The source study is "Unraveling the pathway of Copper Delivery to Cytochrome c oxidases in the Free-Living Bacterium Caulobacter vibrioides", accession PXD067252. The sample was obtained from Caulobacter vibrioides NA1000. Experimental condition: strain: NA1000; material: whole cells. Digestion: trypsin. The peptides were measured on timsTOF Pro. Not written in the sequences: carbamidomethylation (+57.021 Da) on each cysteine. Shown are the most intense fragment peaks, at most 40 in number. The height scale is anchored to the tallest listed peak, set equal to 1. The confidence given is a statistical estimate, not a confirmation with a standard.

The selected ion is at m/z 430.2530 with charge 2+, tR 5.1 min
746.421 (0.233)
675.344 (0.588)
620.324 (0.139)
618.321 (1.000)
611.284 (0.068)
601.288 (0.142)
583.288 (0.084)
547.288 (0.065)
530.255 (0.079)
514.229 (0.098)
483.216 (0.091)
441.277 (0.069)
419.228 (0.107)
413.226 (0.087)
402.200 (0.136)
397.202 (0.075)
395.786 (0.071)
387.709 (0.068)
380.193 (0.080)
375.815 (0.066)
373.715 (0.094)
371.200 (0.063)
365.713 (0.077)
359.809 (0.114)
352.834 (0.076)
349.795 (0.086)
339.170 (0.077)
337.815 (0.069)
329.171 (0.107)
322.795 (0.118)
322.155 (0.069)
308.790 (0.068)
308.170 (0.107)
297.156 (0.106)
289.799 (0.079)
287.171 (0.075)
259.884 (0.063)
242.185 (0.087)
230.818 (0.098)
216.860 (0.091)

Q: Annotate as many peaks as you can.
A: {"618.321": "y(6)", "746.421": "y(7)", "601.288": "y(6)-17", "402.200": "y(4)-17", "419.228": "y(4)", "373.715": "y(7)^2", "242.185": "b(2)", "530.255": "y(5)-17", "287.171": "y(3)-18", "441.277": "b(4)", "547.288": "y(5)"}

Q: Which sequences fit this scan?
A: LKAQNTGK [very strong]

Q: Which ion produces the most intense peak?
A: Assignment for m/z 618.321: y(6), i.e. the last 6 residues (AQNTGK), charge 1+.

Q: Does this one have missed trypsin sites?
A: 1 skipped, after K2.